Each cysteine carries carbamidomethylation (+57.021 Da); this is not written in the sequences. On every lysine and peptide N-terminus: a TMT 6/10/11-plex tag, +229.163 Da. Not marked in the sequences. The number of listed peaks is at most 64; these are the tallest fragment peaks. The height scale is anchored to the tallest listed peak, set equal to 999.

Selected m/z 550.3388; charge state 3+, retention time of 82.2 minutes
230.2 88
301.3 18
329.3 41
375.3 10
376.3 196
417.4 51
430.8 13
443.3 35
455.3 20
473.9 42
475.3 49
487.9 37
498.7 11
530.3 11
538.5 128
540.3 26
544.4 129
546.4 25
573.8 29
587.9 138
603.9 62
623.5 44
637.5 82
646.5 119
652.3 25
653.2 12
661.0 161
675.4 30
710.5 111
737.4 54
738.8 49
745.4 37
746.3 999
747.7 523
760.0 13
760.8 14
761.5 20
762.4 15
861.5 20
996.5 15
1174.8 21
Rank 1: unknown

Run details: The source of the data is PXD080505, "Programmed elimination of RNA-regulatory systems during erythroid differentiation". Organisms in this study: Homo sapiens and Mus musculus. Sample details: material: sorted blood reticulocytes; method: TMT multiplexed, SPS-MS3 with FAIMS; fraction: BPRP fraction 07. For digestion, trypsin was used. Tandem mass spectra were obtained by CID. Fragment m/z values are accurate only to about 0.5.